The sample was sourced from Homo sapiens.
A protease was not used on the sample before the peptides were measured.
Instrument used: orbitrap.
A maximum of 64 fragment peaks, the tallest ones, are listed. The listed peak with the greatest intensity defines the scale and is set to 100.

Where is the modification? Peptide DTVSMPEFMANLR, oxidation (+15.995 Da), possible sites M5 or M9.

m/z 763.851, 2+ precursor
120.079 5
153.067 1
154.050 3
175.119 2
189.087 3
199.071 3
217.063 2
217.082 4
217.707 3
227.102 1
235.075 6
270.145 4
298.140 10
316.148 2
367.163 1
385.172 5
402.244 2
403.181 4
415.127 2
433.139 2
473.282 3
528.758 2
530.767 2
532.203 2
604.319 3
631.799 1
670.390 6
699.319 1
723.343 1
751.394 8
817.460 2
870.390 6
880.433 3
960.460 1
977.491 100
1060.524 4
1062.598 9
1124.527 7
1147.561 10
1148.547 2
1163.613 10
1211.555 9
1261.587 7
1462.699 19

M5 is the site: DTVSM[Oxidation]PEFMANLR. There is a fit between y5 at 604.319, y6 at 751.394 and y8 at 977.491 and M5, and none between y5 at 604.319, y6 at 751.394 and y8 at 977.491 and M9.

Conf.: 0.99
Explained peaks:
977.491  y8
1147.561  y10-64
298.140  b3-18
1211.555  y10
751.394  y6
1124.527  y9
235.075  internal-SM[Oxidation]
385.172  b4-18
120.079  immonium F
1060.524  y9-64
217.082  b2
403.181  b4
604.319  y5
880.433  y7
199.071  b2-18
473.282  y4
189.087  a2
175.119  y1
316.148  b3
217.063  internal-SM[Oxidation]-18
532.203  b5-18
402.244  y3
227.102  internal-PE
960.460  y8-17